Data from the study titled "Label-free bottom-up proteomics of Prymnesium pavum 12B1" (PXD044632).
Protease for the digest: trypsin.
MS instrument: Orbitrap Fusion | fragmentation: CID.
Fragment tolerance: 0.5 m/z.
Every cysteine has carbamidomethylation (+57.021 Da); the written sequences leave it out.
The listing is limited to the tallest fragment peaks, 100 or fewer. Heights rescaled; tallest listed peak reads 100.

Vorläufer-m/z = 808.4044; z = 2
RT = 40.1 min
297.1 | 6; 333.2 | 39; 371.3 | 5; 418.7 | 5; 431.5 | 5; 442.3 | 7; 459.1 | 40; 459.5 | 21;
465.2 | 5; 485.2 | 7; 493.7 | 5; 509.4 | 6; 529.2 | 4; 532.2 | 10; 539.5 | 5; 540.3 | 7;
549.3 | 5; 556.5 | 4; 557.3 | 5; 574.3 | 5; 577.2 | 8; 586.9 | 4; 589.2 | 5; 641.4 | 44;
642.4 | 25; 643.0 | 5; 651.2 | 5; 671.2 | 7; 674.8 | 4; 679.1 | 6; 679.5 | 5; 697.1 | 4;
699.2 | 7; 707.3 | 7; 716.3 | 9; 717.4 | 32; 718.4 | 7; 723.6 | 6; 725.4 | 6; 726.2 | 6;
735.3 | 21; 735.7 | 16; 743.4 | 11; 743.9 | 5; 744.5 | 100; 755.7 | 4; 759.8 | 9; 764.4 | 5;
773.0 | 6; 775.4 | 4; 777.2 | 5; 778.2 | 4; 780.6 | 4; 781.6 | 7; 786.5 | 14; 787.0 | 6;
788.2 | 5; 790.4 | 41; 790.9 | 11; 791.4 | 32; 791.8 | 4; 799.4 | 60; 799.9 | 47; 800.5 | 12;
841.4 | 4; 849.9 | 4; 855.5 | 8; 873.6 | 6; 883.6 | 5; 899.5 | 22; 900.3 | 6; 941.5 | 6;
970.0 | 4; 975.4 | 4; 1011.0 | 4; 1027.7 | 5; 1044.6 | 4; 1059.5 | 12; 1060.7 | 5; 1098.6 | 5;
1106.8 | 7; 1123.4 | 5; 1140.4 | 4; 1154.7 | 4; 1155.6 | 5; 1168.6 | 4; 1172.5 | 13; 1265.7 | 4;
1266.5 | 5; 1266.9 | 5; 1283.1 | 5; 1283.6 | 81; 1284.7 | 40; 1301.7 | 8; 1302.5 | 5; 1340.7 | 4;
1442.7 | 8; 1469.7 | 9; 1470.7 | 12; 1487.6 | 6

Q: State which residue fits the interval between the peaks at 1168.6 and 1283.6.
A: The residue matching the gap of 115.0 is aspartate (D), residue mass 115.0.

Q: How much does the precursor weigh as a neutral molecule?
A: A neutral mass of 1614.794 Da follows from (m/z − 1.00728) × 2.

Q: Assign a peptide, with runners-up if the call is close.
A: {"KGEELWRPTADGEK": "99%"}

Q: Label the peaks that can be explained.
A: b(3)-H2O = 297.1 | y(3) = 333.2 | b(5)-NH3 = 540.3 | b(5) = 557.3 | y(12)²⁺ = 716.3 | y(7) = 717.4 | y(7) M+1 = 718.4 | b(6)-H2O = 725.4 | b(13)²⁺ or y(13)-H2O²⁺ = 735.3 | b(6) = 743.4 | y(13)²⁺ = 744.5 | p-H2O²⁺ = 799.4 | y(8)-H2O = 855.5 | b(7) = 899.5 | b(7) M+1 = 900.3 | y(9) = 1059.5 | y(9) M+1 = 1060.7 | y(10)-H2O = 1154.7 | y(10)-NH3 = 1155.6 | b(10) = 1168.6 | y(10) = 1172.5 | b(11)-NH3 = 1266.5 | b(11) = 1283.6 | b(11) M+1 = 1284.7 | y(11) = 1301.7 | y(11) M+1 = 1302.5 | b(12) = 1340.7 | b(13) = 1469.7 | y(13)-NH3 = 1470.7